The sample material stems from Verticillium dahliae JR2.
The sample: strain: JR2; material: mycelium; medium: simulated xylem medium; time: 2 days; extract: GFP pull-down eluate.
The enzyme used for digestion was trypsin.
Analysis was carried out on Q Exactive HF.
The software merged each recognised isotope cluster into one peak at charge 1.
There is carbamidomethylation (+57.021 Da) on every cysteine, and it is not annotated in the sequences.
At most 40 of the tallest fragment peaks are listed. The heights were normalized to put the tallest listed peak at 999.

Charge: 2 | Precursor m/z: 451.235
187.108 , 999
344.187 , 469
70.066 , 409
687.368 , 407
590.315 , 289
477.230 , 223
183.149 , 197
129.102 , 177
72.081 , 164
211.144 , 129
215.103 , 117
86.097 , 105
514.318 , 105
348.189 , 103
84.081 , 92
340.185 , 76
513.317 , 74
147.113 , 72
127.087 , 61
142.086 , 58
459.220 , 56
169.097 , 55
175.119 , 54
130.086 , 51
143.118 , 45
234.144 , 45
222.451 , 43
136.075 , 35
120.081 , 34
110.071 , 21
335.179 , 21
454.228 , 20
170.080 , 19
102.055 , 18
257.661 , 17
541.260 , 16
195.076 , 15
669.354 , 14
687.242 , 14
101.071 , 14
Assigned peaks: 147.11 -> y1 +K, 234.14 -> y2 +S, 348.19 -> y3 +N, 477.23 -> y4 +E, 590.32 -> y5 +L, 687.37 -> y6 +P, 344.19 -> y6^2, 215.10 -> b2 +DV, 129.10 -> y1-H2O, 130.09 -> y1-NH3, 459.22 -> y4-H2O, 669.35 -> y6-H2O, 335.18 -> y6-H2O^2, 187.11 -> a2, 183.15 -> internal PL-CO, 211.14 -> internal PL, 340.19 -> internal PLE, 454.23 -> internal PLEN, 541.26 -> internal PLENS, 70.07 -> imm(P), 72.08 -> imm(V), 84.08 -> imm(K-NH3), 86.10 -> imm(L/I), 102.06 -> imm(E)
Peptide call: DVPLENSK
Probability: 99%
Lower-ranked matches: n/a
PTMs: none
Calculated monoisotopic mass: 900.4553 Da
Intensity explained: 87%
Backbone bonds with an ion: 6 of 7
Residues the ladder does not order: D1-V2